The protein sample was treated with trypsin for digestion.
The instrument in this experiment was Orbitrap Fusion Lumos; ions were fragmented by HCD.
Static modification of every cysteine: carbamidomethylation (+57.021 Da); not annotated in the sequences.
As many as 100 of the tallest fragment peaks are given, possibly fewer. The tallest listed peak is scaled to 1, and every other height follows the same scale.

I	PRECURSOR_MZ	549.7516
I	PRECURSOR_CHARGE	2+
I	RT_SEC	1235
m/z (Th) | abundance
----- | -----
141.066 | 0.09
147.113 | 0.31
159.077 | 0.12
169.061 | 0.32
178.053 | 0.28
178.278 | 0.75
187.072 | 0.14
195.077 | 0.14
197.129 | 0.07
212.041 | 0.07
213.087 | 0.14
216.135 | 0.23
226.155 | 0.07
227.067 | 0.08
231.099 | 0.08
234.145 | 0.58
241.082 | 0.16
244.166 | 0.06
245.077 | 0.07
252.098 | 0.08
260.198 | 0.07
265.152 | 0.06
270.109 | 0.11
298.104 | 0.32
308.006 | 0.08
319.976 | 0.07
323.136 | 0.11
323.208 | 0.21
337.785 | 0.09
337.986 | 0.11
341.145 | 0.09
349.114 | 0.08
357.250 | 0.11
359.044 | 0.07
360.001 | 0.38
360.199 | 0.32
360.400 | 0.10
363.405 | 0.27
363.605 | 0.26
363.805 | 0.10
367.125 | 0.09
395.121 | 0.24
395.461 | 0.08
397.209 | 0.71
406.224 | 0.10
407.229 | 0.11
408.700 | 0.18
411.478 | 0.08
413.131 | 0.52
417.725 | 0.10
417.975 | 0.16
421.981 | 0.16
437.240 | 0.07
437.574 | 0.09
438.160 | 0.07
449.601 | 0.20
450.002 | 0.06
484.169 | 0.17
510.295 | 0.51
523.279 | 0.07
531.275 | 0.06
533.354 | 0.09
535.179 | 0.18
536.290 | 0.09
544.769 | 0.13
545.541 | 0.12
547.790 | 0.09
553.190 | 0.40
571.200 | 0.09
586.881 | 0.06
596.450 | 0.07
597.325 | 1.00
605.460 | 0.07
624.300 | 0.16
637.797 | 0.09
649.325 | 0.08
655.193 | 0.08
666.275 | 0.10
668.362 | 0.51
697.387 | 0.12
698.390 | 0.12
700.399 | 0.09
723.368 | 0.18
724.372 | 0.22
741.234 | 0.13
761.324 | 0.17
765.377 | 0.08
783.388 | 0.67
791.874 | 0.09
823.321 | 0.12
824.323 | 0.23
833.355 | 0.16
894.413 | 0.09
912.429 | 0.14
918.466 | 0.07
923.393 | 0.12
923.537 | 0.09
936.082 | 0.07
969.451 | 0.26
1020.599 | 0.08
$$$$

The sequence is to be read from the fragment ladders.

The neutral mass of the precursor (m/z 549.7516, 2+) is 1097.489 Da.

y-ion ladder, read starting at the C-terminus, from H2O plus a proton (19.018):
y1 147.113: +128.095 = K
y2 234.145: +87.032 = S
y3 397.209: +163.064 = Y
y4 510.295: +113.086 = L/I
y5 597.325: +87.030 = S
y6 668.362: +71.037 = A
y7 783.388: +115.026 = D
y8 912.429: +129.041 = E
y9 969.451: +57.022 = G
From the last y ion to the intact peptide (MH+): 129.04 = E

Assigned peptide EGEDASLYSK, theoretical mass 1097.488 Da. The ladders do not distinguish L from I.

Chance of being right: 0.99
What each peak is:
147.113,y1 +K
234.145,y2 +S
397.209,y3 +Y
510.295,y4 +L
597.325,y5 +S
668.362,y6 +A
783.388,y7 +D
912.429,y8 +E
969.451,y9 +G
187.072,b2 +EG
216.135,y2-H2O
765.377,y7-H2O
894.413,y8-H2O
169.061,b2-H2O
298.104,b3-H2O
413.131,b4-H2O
484.169,b5-H2O
571.200,b6-H2O
159.077,a2